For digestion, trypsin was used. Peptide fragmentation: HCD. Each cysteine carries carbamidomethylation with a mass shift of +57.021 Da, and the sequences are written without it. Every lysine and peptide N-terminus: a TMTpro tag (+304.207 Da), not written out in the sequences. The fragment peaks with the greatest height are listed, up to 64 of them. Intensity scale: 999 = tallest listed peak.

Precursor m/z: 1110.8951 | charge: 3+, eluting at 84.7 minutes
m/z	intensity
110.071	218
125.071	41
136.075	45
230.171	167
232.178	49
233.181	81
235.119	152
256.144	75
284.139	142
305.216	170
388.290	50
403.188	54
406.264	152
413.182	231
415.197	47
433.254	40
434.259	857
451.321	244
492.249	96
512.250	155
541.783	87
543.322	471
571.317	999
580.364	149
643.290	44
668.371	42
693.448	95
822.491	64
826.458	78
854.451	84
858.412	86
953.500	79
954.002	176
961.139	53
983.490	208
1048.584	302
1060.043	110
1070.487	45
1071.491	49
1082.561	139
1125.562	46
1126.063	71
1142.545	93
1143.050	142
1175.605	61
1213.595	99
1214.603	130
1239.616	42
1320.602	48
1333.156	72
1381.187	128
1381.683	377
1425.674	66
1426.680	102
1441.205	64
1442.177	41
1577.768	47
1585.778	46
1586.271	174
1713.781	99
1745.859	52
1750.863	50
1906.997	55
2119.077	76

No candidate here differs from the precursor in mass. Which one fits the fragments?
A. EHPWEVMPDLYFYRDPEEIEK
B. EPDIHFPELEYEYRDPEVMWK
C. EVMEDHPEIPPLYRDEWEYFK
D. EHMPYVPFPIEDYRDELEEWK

Answer: A, EHPWEVMPDLYFYRDPEEIEK. Matches among the b and y ions: 16 for A, 2 for B, 3 for C and 3 for D.

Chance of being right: 99%
Marked peaks: b2 (571.317), b1 (434.259), a2 (543.322), y6 (1048.584), y1 (451.321), internal PWE (413.182), H immonium (110.071), b5 (983.490), y12^2+ M+1 (954.002), whole tag (305.216), internal PWEV (512.250), internal HP (235.119), a1 (406.264), y2 (580.364), internal PW (284.139), b6 (1082.561), b7 M+1 (1214.603), b9 M+1 (1426.680), b7 (1213.595), b5^2+ (492.249), y3 (693.448), b6^2+ (541.783), b4 (854.451), y12^2+ (953.500), a4 (826.458), internal PW-CO (256.144), b9 (1425.674), y4 (822.491), internal WEV (415.197), Y immonium (136.075), internal PWEVM (643.290), b3 (668.371)